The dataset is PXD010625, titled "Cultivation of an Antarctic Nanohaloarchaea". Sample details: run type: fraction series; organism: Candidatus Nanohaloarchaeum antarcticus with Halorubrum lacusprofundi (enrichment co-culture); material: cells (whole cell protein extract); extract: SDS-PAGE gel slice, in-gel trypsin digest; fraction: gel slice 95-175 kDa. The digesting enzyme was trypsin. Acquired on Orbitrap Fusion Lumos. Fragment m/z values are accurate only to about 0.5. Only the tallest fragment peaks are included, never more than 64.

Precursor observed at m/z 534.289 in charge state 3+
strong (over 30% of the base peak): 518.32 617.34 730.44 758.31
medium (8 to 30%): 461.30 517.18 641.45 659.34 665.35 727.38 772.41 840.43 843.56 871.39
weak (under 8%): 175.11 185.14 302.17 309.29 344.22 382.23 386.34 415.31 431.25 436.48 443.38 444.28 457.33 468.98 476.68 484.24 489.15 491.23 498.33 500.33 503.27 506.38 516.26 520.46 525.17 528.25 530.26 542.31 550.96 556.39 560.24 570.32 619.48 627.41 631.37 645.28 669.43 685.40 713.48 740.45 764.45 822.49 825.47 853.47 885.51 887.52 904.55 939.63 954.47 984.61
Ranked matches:
* VSDIDEVILVGGQTR (firm, 99%)
Explained intensity: 56% | Cleavages seen: 10 of 14 | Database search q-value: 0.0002 | Order not shown by the fragments: V1-D3, G12-T14
Fragment matches:
175.11: y1
302.17: b3
415.31: b4
461.30: y4
500.33: y5-18
518.32: y5
530.26: b5
542.31: b10^2+
617.34: y6
641.45: y12-18^2+ or b6-18
659.34: b6
730.44: y7
758.31: b7
843.56: y8
853.47: b8-18
871.39: b8
984.61: b9